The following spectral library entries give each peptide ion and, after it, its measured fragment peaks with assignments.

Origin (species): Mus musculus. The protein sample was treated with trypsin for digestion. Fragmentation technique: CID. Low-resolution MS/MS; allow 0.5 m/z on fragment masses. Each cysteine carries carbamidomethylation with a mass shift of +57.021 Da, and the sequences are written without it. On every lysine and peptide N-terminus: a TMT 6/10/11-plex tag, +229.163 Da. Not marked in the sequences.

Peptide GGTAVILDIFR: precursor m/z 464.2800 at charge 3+
175.11 20 y1
230.16 19
274.22 24
308.37 135 b5^2+
322.24 118 y2
323.17 39
332.36 179 y5^2+
342.17 29
345.21 33
351.09 41
364.89 672 b6^2+
366.01 19
377.29 26
379.01 23
388.82 293 y6^2+
390.70 103
393.25 29
400.17 22
400.93 22
404.82 48
406.29 41
407.73 56
411.41 16
414.79 47
419.61 30
420.61 49
421.34 999 b7^2+
423.02 16
428.83 60
433.20 19
433.92 25
435.08 213 y3
436.24 100
437.38 16
438.37 52
441.34 27
442.18 31
442.98 40
443.88 32
446.12 169
447.10 108
450.04 127
455.11 103
455.83 103
458.32 75
478.85 68
516.21 98 b4
517.46 22
535.35 243 b9^2+
550.20 555 y4
551.19 129 y4 13C
608.76 71 b10^2+
609.61 21
615.24 348 b5
616.22 70 b5 13C
631.25 31
663.18 344 y5
664.17 89 y5 13C
728.28 150 b6
729.30 63 b6 13C
730.29 37
776.30 97 y6
777.31 30 y6 13C
828.29 29
Est. probability: 0.99